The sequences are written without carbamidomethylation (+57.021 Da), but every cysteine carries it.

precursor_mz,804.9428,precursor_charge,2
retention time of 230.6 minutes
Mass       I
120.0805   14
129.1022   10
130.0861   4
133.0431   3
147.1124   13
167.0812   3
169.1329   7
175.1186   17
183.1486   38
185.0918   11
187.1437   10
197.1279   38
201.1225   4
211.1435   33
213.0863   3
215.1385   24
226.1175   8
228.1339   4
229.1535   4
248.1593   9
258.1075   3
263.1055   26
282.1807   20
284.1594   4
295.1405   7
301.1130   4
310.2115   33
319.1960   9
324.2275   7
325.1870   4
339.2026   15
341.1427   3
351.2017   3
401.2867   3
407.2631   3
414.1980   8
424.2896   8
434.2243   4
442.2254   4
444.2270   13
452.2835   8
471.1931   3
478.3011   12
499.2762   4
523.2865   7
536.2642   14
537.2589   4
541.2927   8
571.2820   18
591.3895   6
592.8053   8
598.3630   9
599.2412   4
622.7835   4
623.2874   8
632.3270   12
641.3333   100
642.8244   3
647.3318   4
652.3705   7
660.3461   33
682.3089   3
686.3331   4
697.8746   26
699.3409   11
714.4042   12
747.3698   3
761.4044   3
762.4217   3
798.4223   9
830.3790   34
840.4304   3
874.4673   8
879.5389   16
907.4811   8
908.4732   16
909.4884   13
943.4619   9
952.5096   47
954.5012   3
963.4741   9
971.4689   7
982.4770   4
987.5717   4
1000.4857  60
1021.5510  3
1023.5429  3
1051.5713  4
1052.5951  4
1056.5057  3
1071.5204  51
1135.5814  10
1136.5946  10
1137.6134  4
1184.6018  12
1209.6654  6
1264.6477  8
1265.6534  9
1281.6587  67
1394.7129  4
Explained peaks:
y1: 147.11
y2: 248.16
y3: 319.20
y4: 434.22
y5: 571.28
y6: 699.34
y7: 830.38
y8: 943.46
y9: 1000.49
y10: 1071.52
y10 2+: 536.26
y11: 1184.60
y11 2+: 592.81
y12: 1281.66
y12 2+: 641.33
y13 2+: 697.87
b2: 215.14
y1-H2O: 129.10
y1-NH3: 130.09
y6-NH3: 682.31
y9-H2O: 982.48
y12-H2O 2+: 632.33
b2-H2O: 197.13
b3-H2O: 310.21
b4-H2O: 407.26
b6-H2O: 591.39
a2: 187.14
LP-CO internal: 183.15
LP internal: 211.14
PLA internal: 282.18
LPL internal: 324.23
PLAG internal: 339.20
PLAGI internal: 452.28
Proposed sequence: LTLPLAGIMQHDATK (0.99)
Mods: none | Precursor mass error: +0.3 ppm | Matched intensity: 58% | Order taken from the database: L1-T2

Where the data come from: The sample is from Homo sapiens. Conditions of this sample: strain: K562; treatment: none (nuclear proteome); extract: nuclear extract, FASP digest; method: label-free, SAX fractionation; fraction: SAX pH 11. Proteins were proteolysed with trypsin. Peptides were fragmented with HCD.